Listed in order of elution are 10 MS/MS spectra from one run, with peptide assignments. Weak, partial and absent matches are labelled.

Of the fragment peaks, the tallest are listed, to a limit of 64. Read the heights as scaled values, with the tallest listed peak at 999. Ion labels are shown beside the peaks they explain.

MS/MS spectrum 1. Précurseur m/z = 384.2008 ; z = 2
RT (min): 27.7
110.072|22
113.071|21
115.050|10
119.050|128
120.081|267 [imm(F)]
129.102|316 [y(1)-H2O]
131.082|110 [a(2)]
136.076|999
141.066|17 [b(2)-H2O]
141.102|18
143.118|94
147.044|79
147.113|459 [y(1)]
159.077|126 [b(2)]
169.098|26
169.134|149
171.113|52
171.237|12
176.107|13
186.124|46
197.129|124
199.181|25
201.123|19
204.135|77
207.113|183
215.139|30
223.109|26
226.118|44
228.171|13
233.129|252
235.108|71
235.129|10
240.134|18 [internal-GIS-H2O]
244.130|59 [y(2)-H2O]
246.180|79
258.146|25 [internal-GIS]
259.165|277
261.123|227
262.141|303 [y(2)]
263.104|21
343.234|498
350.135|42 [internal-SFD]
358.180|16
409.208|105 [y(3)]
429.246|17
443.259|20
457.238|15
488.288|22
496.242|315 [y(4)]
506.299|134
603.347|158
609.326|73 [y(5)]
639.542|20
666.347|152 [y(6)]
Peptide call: TGISFDK [99%]
PTMs: none
Formula: C34H54N8O12
Theoretical neutral mass: 766.3861 Da
Matched intensity: 37%
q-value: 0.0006

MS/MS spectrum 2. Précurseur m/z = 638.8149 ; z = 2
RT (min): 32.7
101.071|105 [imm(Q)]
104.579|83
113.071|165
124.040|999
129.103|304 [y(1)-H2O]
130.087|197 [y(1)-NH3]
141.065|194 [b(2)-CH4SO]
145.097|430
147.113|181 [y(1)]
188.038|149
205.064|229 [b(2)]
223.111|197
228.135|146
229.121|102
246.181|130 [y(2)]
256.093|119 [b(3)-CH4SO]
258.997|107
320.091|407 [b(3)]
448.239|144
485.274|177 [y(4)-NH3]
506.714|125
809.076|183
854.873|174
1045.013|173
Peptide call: GM[Oxidation]DLENVQQVK [90%]
PTMs: oxidation on M2
Formula: C52H89N15O20S
Theoretical neutral mass: 1275.6129 Da
Matched intensity: 39%
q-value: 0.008

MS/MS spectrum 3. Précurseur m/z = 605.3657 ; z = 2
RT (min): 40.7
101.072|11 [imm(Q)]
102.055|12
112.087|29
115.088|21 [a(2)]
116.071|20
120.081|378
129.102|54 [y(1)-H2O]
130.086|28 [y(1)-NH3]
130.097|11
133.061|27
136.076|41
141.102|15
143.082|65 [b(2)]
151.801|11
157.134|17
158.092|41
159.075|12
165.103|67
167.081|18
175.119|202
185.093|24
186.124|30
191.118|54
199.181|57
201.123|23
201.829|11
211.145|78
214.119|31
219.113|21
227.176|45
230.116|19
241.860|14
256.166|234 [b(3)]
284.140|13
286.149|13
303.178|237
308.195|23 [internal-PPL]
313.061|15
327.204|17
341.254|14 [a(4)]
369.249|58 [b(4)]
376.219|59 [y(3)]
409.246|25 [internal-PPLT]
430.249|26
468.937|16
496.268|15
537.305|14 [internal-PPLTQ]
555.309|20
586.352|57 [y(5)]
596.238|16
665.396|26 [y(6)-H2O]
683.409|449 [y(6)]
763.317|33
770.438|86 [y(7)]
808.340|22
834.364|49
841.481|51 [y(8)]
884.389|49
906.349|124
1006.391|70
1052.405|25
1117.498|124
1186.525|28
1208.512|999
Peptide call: AALLASPPLTQK [99%]
PTMs: none
Formula: C55H96N14O16
Theoretical neutral mass: 1208.7129 Da
Matched intensity: 28%
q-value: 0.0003

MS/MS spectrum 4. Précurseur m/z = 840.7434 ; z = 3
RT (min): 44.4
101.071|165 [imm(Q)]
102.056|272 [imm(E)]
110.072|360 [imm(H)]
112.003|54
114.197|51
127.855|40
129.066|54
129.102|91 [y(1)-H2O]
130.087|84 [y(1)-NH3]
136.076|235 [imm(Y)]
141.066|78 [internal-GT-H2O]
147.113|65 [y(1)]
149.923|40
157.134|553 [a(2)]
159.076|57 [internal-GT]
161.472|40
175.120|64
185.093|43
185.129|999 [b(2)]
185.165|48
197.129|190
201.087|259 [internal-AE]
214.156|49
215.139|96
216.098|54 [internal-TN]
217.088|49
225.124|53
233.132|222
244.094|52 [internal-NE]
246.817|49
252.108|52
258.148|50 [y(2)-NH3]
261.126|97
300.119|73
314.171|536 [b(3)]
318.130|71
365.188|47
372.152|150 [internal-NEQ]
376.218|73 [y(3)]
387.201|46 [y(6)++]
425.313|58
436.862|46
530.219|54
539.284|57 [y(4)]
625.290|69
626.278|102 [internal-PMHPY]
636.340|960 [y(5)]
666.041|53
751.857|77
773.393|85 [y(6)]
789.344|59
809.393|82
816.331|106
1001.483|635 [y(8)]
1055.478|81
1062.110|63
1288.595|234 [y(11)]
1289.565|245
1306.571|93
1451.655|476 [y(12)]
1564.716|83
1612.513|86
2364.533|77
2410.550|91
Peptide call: IAELGTNEQIYGTEPMHPYTQK [99%]
PTMs: none
Formula: C111H170N28O37S
Theoretical neutral mass: 2519.2002 Da
Matched intensity: 70%
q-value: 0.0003

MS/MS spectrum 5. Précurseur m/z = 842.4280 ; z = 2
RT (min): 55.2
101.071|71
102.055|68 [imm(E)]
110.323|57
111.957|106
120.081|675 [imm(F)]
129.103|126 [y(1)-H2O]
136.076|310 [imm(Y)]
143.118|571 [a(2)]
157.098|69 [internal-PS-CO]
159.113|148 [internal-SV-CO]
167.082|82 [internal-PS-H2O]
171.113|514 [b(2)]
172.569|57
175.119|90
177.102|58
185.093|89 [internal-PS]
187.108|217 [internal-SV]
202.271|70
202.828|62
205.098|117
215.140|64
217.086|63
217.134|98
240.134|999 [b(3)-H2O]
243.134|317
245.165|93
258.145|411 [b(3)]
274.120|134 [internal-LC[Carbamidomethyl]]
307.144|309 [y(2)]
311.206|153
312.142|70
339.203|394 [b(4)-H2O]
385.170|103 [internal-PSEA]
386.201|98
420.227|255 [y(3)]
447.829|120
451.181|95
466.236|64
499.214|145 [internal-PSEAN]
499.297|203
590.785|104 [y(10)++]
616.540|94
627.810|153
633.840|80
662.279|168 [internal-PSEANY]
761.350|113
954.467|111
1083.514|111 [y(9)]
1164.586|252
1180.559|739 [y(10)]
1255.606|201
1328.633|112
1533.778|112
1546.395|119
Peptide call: GISVFPSEANYVLC[Carbamidomethyl]K [90%]
PTMs: carbamidomethylation on C14
Formula: C76H118N18O23S
Theoretical neutral mass: 1682.8338 Da
Matched intensity: 66%
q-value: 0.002

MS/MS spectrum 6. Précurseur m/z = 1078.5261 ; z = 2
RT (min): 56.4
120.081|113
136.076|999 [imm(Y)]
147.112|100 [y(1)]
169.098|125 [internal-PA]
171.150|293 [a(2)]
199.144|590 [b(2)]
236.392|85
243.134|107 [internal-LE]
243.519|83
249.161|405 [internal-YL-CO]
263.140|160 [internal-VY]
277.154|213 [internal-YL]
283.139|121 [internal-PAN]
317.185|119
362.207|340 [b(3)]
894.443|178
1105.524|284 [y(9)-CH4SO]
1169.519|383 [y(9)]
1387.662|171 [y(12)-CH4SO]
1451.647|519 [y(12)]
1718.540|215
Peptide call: VVYLETPANPNM[Oxidation]YLC[Carbamidomethyl]DIK [90%]
PTMs: oxidation on M12 and carbamidomethylation on C15
Formula: C96H150N22O30S2
Theoretical neutral mass: 2155.0330 Da
Matched intensity: 86%
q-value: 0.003

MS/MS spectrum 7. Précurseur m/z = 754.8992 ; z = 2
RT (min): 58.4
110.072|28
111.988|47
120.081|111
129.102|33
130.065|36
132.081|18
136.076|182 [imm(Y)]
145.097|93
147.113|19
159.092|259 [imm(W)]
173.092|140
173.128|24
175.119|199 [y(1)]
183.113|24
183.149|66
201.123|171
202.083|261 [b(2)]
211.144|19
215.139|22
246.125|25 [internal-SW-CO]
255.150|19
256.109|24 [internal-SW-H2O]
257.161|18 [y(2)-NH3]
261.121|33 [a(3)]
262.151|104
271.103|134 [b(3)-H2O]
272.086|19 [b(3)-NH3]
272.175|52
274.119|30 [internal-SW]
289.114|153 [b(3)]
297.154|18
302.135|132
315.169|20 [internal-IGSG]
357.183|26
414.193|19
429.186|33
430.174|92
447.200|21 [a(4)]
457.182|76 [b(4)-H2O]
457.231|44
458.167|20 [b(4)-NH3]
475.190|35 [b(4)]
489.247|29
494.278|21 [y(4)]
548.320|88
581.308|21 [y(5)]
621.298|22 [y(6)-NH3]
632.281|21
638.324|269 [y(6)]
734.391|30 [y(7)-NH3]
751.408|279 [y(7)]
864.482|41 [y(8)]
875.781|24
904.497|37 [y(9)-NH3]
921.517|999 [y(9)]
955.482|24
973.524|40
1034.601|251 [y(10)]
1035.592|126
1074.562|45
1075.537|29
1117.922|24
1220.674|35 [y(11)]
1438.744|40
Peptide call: SNSWIGIIGSGYVR [99%]
PTMs: none
Formula: C68H105N19O20
Theoretical neutral mass: 1507.7783 Da
Matched intensity: 65%
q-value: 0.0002

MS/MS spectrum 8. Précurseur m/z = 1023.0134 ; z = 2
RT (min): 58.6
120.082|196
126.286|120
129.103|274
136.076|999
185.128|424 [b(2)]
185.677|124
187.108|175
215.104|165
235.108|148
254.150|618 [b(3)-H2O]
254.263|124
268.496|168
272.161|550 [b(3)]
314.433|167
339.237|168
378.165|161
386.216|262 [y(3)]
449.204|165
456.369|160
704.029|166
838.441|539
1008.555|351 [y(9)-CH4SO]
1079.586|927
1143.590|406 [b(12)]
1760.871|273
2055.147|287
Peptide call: IASLMDDGVAAVIM[Oxidation]QQPNR [60%] or other [40%]

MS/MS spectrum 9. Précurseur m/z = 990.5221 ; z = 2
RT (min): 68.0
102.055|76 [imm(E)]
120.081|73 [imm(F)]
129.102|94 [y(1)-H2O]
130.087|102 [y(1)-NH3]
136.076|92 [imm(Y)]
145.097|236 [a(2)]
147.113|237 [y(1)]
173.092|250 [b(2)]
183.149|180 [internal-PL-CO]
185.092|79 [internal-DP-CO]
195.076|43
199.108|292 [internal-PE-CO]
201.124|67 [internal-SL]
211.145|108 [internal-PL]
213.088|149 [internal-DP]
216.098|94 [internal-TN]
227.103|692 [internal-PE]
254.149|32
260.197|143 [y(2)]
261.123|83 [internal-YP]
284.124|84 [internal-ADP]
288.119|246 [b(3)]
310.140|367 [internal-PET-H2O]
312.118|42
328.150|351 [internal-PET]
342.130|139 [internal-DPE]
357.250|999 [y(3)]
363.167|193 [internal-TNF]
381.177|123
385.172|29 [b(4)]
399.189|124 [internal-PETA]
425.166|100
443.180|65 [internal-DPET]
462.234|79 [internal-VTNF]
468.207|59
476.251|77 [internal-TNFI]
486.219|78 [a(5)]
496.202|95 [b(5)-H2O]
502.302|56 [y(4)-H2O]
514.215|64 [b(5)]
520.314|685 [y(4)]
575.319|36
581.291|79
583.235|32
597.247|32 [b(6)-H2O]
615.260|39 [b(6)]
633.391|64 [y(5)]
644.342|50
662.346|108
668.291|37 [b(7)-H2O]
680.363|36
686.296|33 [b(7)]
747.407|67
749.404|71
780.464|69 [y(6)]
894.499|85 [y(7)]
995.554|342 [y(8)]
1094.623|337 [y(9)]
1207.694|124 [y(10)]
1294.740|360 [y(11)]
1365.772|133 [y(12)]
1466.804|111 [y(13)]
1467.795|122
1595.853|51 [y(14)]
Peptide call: TADPETASLVTNFIYPLK [99%]
PTMs: none
Formula: C91H142N20O29
Theoretical neutral mass: 1979.0252 Da
Matched intensity: 90%
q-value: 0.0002

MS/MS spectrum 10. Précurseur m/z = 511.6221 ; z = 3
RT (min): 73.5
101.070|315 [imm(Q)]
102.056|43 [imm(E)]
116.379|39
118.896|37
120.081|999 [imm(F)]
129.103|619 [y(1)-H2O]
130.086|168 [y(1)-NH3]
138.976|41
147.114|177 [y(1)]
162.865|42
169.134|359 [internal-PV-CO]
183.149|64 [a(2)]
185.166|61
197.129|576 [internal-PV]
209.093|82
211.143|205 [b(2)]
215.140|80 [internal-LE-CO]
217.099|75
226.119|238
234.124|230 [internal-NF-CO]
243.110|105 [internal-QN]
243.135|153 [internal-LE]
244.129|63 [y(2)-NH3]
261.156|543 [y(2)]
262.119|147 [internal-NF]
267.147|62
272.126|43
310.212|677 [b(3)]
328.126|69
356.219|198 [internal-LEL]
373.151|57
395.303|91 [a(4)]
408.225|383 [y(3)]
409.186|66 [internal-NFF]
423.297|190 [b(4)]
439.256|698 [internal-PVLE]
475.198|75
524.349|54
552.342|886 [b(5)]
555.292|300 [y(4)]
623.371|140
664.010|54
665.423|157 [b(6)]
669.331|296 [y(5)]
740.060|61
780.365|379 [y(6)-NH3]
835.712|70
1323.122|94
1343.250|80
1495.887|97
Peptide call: IPVLELAQNFFNK [99%]
PTMs: none
Formula: C73H113N17O19
Theoretical neutral mass: 1531.8399 Da
Matched intensity: 85%
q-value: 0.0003

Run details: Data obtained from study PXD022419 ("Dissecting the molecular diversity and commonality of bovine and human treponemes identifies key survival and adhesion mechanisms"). Experimental condition: organism: Treponema pedis; material: cell pellet. Proteins were proteolysed with trypsin. The instrument was Q Exactive.